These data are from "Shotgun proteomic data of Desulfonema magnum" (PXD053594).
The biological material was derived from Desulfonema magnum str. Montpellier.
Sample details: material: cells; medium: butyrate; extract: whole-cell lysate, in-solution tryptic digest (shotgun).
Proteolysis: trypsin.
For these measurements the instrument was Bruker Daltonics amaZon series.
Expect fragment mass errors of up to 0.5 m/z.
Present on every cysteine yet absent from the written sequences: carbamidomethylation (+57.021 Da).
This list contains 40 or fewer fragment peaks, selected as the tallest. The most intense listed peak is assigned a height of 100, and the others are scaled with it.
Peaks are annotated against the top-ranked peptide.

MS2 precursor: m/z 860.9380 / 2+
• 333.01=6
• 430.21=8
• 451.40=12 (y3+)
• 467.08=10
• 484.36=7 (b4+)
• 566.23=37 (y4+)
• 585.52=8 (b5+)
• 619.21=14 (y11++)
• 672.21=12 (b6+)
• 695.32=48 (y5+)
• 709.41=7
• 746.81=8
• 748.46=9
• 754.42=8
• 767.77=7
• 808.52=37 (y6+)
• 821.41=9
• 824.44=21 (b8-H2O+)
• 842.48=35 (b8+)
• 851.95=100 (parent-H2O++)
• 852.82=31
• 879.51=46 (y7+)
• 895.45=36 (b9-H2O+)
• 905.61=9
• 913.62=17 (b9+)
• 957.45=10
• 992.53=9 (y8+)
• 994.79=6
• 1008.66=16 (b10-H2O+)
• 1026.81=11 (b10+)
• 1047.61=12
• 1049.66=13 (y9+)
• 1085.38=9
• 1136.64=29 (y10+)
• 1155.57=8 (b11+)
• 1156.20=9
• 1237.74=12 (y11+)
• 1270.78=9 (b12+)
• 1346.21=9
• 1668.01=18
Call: QLLETSGLALEDFER
Posterior probability: 99%
Modified residues: none; Molecular formula: C75H121N19O27; Error: -3.8 ppm; Cleavages seen: 9 of 14; Protein's organism: Desulfonema magnum; Measured neutral mass: 1719.861 Da